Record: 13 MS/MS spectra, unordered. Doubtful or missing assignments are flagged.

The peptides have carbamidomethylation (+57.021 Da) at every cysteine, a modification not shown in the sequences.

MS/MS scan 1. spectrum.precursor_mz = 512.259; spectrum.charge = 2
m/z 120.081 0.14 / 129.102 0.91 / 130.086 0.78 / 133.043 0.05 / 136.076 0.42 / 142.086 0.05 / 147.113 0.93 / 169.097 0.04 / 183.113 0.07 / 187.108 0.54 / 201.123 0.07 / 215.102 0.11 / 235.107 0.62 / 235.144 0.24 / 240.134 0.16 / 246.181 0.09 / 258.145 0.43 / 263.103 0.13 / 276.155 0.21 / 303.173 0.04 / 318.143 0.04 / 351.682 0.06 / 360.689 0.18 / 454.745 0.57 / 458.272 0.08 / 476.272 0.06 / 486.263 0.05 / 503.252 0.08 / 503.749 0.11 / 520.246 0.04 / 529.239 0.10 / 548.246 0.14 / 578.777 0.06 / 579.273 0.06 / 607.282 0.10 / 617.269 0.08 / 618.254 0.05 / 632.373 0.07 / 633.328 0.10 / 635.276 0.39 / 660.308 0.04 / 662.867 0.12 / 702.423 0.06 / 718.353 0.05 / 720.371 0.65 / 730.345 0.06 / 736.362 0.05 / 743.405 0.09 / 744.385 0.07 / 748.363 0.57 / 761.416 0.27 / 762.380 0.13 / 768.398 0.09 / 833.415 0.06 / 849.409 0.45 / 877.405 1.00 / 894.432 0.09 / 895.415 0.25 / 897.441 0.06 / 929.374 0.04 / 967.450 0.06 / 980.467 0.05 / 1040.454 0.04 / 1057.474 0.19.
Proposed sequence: no peptide assigned

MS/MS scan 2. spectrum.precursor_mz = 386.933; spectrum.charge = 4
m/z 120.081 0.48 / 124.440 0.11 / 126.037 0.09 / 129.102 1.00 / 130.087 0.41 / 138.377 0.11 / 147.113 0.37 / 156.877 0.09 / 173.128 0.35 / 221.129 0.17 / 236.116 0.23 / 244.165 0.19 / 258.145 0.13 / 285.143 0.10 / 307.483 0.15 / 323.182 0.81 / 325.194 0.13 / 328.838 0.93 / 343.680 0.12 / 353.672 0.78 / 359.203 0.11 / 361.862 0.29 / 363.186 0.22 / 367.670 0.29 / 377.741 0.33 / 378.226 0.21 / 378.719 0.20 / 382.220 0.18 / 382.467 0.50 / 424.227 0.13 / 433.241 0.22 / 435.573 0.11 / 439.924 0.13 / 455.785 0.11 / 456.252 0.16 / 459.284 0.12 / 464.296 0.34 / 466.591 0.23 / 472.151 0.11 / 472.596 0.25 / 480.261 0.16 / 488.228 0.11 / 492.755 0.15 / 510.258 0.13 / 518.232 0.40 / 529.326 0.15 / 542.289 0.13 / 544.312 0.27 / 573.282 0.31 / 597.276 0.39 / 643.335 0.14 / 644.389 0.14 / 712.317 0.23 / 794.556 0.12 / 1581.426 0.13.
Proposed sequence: HRSSEHVSDFSEK - 98%
Annotation: y1 147.11 | y3 363.19 | y4 510.26 | y6 712.32 | b5 597.28 | b6^2+ 367.67 | b8^3+ 307.48 | b9^2+ 518.23 | y1-H2O 129.10 | y1-NH3 130.09 | y2-H2O 258.15 | imm. F 120.08

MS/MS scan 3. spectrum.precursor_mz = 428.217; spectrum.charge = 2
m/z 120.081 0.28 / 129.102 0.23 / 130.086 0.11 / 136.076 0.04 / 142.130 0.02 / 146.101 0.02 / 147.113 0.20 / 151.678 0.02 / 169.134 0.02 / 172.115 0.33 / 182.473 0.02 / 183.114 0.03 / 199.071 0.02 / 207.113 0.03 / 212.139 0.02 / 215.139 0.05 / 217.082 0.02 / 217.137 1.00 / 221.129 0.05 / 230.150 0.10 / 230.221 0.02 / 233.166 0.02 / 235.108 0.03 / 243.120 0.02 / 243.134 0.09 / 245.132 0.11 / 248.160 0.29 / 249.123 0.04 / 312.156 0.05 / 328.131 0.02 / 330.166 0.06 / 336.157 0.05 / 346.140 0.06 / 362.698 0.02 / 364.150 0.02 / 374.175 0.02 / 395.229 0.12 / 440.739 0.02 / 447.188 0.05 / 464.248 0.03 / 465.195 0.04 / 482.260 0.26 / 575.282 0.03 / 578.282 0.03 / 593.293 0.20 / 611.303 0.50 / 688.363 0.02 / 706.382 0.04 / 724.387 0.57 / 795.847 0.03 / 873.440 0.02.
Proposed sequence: MLESFTK - 98%
Annotation: y1 147.11 | y2 248.16 | y3 395.23 | y4 482.26 | y5 611.30 | y6 724.39 | y6^2+ 362.70 | b2 245.13 | b3 374.18 | y1-H2O 129.10 | y1-NH3 130.09 | y2-H2O 230.15 | y4-H2O 464.25 | y5-H2O 593.29 | y6-H2O 706.38 | a2 217.14 | int. ES-H2O 199.07 | int. SF-CO 207.11 | int. LE-CO 215.14 | int. ES 217.08 | int. FT-CO 221.13 | int. SF 235.11 | int. LE 243.13 | int. FT 249.12 | int. LES-H2O 312.16 | int. LES 330.17 | int. SFT 336.16 | int. ESF-H2O 346.14 | int. ESF 364.15 | int. ESFT 465.20 | imm. F 120.08

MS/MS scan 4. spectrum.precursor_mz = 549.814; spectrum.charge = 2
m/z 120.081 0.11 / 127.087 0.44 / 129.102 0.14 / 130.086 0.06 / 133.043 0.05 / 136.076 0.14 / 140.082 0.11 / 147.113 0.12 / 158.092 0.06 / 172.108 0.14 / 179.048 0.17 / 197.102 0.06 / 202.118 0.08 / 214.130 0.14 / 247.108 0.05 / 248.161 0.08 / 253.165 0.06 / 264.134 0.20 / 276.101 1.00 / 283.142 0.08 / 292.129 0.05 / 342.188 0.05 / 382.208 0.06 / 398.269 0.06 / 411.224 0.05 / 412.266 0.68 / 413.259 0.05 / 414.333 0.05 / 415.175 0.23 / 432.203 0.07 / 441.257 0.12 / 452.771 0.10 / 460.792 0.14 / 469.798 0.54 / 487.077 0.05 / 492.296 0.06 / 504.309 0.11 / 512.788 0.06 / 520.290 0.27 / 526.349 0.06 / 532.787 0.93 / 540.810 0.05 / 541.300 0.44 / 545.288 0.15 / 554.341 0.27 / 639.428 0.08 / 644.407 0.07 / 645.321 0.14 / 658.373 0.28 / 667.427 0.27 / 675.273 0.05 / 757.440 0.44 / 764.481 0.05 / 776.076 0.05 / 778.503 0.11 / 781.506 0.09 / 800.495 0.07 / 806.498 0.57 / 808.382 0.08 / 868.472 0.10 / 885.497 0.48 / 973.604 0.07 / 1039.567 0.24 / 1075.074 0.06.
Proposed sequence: no reliable match

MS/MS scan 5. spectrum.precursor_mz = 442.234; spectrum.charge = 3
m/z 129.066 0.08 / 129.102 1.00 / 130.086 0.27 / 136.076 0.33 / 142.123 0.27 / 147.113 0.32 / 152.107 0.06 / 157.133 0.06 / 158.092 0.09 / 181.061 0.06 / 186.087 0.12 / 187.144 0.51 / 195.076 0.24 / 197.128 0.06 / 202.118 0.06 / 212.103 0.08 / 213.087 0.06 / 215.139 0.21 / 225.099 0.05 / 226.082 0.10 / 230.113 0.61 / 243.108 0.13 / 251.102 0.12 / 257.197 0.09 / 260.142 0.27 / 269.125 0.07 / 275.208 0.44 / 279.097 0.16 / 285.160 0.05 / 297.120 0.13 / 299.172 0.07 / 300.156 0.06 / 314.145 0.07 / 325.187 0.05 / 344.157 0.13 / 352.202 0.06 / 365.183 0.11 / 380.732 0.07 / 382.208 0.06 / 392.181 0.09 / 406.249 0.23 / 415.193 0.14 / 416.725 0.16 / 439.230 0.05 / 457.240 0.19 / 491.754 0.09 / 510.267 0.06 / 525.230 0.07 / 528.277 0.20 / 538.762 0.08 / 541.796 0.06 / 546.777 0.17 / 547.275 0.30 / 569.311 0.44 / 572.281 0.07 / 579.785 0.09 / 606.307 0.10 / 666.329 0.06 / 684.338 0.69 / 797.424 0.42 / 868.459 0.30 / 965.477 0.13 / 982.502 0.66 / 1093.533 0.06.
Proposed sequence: unassigned

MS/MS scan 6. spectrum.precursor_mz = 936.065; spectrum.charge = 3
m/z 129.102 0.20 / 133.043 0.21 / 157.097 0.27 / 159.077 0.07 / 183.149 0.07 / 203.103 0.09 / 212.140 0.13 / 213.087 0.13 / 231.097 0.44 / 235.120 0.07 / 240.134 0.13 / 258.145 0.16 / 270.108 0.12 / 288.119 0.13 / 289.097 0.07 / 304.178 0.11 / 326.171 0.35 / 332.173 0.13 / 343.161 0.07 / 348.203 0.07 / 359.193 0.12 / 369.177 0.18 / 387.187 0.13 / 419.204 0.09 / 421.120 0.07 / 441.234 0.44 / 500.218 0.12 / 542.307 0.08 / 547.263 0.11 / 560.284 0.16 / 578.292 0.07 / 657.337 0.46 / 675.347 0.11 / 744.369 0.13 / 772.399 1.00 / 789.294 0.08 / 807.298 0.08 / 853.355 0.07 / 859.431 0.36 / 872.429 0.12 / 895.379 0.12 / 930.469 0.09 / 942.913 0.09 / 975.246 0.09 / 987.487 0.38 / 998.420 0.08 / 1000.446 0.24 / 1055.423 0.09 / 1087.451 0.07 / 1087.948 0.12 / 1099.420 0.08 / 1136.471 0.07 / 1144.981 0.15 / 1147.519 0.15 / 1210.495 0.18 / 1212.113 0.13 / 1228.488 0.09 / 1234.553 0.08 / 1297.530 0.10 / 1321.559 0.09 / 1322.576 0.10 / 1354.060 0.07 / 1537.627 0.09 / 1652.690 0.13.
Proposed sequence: VGTEMCEPLHSEDSSCGASPPHPLDP - 99%
Annotation: y2 231.10 | y4 441.23 | y5 578.29 | y6 675.35 | y7 772.40 | y8 859.43 | y9 930.47 | y10 987.49 | y11 1147.52 | y12 1234.55 | y16 1652.69 | y17^2+ 895.38 | y19^2+ 1000.45 | y21^2+ 1144.98 | y22^2+ 1210.50 | y25^2+ 1354.06 | b2 157.10 | b3 258.15 | b4 387.19 | b7 807.30 | y2-H2O 213.09 | y3-H2O 326.17 | y5-H2O 560.28 | y6-H2O 657.34 | y18-H2O^2+ 942.91 | b3-H2O 240.13 | b4-H2O 369.18 | b5-H2O 500.22 | b7-H2O 789.29 | a2 129.10 | a4 359.19 | int. GT 159.08 | int. PH 235.12 | int. GTE-H2O 270.11 | int. GTE 288.12 | int. CGA 289.10 | int. PPH 332.17 | int. PLH 348.20 | int. SPPH 419.20 | int. EMC 421.12 | int. PPHPL 542.31 | imm. C(cam) 133.04

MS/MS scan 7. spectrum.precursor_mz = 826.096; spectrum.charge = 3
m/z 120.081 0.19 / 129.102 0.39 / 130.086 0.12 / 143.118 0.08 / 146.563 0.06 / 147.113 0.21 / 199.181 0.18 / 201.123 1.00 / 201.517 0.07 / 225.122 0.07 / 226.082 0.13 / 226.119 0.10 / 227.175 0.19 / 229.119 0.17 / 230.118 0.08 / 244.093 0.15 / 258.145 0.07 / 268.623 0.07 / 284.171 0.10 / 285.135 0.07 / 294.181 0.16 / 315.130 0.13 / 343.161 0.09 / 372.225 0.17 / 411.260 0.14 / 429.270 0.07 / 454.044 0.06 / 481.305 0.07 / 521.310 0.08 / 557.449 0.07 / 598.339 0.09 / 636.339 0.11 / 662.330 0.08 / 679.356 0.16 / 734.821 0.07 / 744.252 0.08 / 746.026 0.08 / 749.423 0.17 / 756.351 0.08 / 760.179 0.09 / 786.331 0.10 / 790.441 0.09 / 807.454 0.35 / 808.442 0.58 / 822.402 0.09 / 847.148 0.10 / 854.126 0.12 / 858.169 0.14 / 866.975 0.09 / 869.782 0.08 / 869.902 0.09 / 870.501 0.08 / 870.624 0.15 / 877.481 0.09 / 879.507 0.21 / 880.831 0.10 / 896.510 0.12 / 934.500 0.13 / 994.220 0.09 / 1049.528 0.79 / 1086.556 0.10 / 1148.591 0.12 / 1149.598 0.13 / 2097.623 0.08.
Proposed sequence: no confident match

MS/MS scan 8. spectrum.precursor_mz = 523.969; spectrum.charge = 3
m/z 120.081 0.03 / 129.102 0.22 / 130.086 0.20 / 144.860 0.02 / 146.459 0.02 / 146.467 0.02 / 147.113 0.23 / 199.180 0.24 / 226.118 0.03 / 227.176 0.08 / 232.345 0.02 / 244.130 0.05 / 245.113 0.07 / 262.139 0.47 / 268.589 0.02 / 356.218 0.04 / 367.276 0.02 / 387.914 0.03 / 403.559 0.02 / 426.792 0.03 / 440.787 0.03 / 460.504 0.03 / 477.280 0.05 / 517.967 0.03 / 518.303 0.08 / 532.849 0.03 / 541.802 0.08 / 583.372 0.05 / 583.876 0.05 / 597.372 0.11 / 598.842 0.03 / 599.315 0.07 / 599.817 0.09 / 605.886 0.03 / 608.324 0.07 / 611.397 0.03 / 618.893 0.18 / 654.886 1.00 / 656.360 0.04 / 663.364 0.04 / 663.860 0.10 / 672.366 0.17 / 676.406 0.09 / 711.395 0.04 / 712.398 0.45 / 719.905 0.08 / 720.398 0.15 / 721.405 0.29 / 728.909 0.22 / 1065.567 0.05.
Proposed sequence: LLEVIRRLAEDDK - 98%
Annotation: y1 147.11 | y2 262.14 | y11^2+ 672.37 | y12^2+ 728.91 | b2 227.18 | b3 356.22 | b7^2+ 440.79 | b9^2+ 532.85 | b10^2+ 597.37 | b11^2+ 654.89 | b12^2+ 712.40 | y1-H2O 129.10 | y1-NH3 130.09 | y2-H2O 244.13 | y2-NH3 245.11 | y10-H2O^2+ 598.84 | y11-H2O^2+ 663.36 | y11-NH3^2+ 663.86 | y12-H2O^2+ 719.91 | y12-NH3^2+ 720.40 | a2 199.18 | prec-H2O^3+ 517.97

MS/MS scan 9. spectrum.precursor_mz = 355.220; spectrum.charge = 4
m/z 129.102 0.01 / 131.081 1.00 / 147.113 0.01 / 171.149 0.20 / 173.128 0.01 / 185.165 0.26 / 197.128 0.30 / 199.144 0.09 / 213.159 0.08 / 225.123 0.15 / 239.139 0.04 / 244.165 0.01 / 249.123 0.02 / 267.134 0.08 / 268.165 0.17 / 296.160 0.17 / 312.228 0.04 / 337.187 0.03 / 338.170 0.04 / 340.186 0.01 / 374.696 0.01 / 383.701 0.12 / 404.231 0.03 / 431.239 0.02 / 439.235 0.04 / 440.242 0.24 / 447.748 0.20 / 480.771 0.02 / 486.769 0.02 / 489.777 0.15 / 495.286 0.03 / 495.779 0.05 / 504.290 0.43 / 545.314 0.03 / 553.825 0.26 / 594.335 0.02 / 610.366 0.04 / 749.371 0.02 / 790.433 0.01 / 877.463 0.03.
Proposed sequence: VVLVLSGRYAGRK - 98%
Annotation: y1 147.11 | y5 594.34 | y7^2+ 404.23 | y8^2+ 447.75 | y9^2+ 504.29 | y10^2+ 553.83 | y11^2+ 610.37 | b2 199.14 | b3 312.23 | y1-H2O 129.10 | y7-NH3 790.43 | y8-NH3 877.46 | y8-NH3^2+ 439.24 | y9-H2O^2+ 495.29 | y9-NH3^2+ 495.78 | y10-NH3^2+ 545.31 | a2 171.15

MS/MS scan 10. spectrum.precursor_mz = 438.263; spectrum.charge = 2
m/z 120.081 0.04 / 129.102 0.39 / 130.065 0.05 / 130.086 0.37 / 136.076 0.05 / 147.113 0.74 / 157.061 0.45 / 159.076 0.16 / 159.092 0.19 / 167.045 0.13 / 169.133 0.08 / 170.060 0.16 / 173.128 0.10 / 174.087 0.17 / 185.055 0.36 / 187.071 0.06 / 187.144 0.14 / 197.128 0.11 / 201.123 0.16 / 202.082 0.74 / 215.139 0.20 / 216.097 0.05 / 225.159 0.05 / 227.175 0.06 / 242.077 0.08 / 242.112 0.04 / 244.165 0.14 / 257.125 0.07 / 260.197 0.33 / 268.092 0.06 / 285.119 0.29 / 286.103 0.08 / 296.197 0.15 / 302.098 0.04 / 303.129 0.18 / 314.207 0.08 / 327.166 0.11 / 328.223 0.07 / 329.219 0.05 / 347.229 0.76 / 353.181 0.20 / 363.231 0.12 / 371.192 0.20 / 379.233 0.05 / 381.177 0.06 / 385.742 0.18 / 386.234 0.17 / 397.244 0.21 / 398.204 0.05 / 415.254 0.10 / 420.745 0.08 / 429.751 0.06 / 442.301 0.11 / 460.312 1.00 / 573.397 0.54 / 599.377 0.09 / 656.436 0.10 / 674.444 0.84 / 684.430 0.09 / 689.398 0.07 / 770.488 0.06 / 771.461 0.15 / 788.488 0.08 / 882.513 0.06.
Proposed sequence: SNTLLSIK - 99%
Annotation: y1 147.11 | y2 260.20 | y3 347.23 | y4 460.31 | y5 573.40 | y6 674.44 | y7 788.49 | b2 202.08 | b3 303.13 | y1-H2O 129.10 | y1-NH3 130.09 | y3-H2O 329.22 | y4-H2O 442.30 | y6-H2O 656.44 | y7-NH3 771.46 | y7-H2O^2+ 385.74 | y7-NH3^2+ 386.23 | b2-NH3 185.06 | b3-H2O 285.12 | b3-NH3 286.10 | b4-H2O 398.20 | a2 174.09 | prec-NH3^2+ 429.75 | int. LS-CO 173.13 | int. TL-CO 187.14 | int. TL-H2O 197.13 | int. LS 201.12 | int. TL 215.14 | int. NT 216.10 | int. LL 227.18 | int. LLS-H2O 296.20 | int. LLS 314.21 | int. TLL 328.22 | int. TLLS 415.25

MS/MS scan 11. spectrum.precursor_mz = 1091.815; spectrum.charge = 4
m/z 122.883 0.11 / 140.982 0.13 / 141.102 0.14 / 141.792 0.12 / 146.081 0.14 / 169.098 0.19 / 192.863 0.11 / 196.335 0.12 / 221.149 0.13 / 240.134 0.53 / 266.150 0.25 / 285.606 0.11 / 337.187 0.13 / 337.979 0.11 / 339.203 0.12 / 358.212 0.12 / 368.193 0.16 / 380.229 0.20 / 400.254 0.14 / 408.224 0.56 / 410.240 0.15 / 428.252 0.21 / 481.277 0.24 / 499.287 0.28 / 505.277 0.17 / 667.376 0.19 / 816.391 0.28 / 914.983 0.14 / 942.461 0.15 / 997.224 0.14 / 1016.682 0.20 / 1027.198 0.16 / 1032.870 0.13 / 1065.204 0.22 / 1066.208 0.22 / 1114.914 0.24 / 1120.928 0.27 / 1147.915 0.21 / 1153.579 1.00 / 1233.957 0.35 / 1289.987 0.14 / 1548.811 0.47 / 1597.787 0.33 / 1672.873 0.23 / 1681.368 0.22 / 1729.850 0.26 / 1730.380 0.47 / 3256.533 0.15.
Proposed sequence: no peptide assigned

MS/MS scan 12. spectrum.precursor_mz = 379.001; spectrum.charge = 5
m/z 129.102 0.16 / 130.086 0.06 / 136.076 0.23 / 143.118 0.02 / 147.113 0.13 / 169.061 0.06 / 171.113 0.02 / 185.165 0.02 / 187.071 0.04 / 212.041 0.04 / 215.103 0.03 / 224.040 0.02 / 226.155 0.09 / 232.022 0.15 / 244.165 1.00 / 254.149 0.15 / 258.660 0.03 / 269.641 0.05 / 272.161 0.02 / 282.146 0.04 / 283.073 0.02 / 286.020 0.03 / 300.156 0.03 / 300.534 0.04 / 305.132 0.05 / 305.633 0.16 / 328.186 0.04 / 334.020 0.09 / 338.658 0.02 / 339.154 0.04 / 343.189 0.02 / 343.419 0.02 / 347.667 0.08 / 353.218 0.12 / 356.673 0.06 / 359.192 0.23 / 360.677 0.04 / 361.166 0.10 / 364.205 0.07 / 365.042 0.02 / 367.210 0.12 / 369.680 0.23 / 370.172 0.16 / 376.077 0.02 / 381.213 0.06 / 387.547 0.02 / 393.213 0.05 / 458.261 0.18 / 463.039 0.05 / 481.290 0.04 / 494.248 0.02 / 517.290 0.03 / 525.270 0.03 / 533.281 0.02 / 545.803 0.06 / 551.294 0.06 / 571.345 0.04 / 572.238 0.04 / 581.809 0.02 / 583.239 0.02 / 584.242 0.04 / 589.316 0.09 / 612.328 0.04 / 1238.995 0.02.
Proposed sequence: not identified

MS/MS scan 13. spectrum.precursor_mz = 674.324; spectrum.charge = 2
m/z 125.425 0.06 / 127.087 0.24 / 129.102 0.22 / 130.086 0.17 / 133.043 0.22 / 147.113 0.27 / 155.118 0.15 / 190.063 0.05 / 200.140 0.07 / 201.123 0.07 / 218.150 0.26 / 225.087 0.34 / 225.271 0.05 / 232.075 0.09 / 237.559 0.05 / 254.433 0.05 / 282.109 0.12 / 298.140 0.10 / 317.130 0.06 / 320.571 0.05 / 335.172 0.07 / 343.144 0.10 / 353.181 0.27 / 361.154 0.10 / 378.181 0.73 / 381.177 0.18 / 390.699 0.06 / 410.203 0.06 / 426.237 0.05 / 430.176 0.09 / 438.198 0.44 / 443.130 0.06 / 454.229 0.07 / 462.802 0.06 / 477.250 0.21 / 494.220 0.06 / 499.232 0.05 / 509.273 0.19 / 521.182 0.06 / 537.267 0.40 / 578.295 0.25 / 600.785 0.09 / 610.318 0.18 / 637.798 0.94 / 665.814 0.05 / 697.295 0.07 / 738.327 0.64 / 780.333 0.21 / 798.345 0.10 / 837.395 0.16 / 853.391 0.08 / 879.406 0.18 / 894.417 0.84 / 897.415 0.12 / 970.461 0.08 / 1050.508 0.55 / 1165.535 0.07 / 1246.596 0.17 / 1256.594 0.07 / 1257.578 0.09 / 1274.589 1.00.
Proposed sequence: unknown

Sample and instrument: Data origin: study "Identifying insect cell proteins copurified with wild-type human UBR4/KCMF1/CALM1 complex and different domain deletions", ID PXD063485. Organism: Trichoplusia ni. Recorded for this sample: strain: High Five cells; material: purified recombinant human UBR4/KCMF1/CALM1 complex with copurified insect proteins; extract: HisTrap affinity and size-exclusion purification. Protein cleavage by trypsin. Mass spectrometer Orbitrap Exploris 480, fragmentation HCD.